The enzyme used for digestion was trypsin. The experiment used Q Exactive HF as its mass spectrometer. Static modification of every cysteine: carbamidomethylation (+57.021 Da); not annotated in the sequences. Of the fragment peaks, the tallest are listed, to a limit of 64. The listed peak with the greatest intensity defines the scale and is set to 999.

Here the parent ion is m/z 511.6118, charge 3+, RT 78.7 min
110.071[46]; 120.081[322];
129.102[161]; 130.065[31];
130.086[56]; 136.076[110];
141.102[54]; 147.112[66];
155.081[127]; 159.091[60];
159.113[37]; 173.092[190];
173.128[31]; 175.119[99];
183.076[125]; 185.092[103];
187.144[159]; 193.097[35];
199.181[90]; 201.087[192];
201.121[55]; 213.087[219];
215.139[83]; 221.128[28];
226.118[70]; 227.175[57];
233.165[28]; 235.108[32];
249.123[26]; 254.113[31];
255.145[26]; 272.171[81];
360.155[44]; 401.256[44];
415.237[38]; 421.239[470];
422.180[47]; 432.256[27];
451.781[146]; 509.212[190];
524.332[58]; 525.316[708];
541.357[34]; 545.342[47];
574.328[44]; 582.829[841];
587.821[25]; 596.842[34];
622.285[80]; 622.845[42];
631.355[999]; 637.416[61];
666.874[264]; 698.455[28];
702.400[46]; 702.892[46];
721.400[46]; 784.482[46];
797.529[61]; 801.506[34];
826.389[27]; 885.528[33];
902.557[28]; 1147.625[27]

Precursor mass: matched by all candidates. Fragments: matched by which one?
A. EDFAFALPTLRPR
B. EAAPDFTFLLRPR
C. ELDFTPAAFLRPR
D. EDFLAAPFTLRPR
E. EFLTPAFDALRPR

EAAPDFTFLLRPR, labeled B. Per candidate, the matched b and y ions number 4 for A, 12 for B, 4 for C, 4 for D and 4 for E.

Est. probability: 99%
Peak identities: {"imm(F)": 120.08, "a2": 173.09, "y1": 175.12, "b2-18": 183.08, "int PD-28": 185.09, "int LL-28": 199.18, "b2": 201.09, "int PD": 213.09, "int FT-28": 221.13, "int LL": 227.18, "int FT": 249.12, "b3-18": 254.11, "y2-17": 255.15, "y2": 272.17, "int PDF": 360.16, "y6(2+)": 401.26, "y10(3+)": 421.24, "y7(2+)": 451.78, "y4-17": 524.33, "y8(2+)": 525.32, "y4": 541.36, "y9(2+)": 582.83, "y10-17(2+)": 622.85, "y10(2+)": 631.36, "y5-17": 637.42, "y11(2+)": 666.87, "y6-17": 784.48, "y6": 801.51, "y7-17": 885.53, "y7": 902.56, "y9-17": 1147.63}